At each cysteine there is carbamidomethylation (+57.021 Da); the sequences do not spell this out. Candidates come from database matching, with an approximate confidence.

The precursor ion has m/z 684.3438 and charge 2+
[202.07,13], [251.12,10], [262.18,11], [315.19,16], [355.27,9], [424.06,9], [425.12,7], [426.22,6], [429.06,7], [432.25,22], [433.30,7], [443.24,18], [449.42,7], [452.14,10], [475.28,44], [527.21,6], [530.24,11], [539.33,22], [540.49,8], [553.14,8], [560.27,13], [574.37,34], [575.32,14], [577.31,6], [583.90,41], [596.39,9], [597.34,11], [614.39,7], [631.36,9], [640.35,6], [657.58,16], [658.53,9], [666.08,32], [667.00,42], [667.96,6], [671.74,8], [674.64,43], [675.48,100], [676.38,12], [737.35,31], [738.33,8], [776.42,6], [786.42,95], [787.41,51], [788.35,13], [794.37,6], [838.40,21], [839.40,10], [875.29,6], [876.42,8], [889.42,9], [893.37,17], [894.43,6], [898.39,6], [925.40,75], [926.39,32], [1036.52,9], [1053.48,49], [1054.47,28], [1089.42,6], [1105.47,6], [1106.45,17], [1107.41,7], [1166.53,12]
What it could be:
1. SNIQSTYVNVDK 99%
Modifications: none
Precursor error: +0.1 ppm
Cleavages seen: 8 of 11
Measured neutral mass: 1366.673 Da
Stretches of unproven order: S1-N2, N9-V10, D11-K12
Fragment ions: 202.07 [b2], 262.18 [y2], 315.19 [b3], 443.24 [b4], 475.28 [y4], 527.21 [y9++], 530.24 [b5], 574.37 [y5], 575.32 [y5 M+1], 583.90 [y10++], 614.39 [b6-NH3], 631.36 [b6], 675.48 [precursor-H2O++], 737.35 [y6], 738.33 [y6 M+1], 776.42 [b7-H2O], 794.37 [b7], 838.40 [y7], 839.40 [y7 M+1], 875.29 [b8-H2O], 876.42 [b8-NH3], 893.37 [b8], 894.43 [b8 M+1], 925.40 [y8], 926.39 [y8 M+1], 1036.52 [y9-NH3], 1053.48 [y9], 1054.47 [y9 M+1], 1089.42 [b10-NH3], 1106.45 [b10], 1107.41 [b10 M+1], 1166.53 [y10]

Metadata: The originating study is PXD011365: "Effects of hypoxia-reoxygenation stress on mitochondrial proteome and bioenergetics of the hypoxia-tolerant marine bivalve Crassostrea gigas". The biological material was derived from Magallana gigas. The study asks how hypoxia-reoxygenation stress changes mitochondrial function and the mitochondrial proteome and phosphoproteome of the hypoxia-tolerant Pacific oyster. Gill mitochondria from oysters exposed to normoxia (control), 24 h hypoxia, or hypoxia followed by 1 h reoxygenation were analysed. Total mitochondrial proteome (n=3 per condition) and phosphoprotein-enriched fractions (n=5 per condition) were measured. Experimental condition: material: gill mitochondria; extract: phosphoprotein-enriched mitochondrial proteins. The proteins had been digested by trypsin. Expect fragment mass errors of up to 0.5 m/z.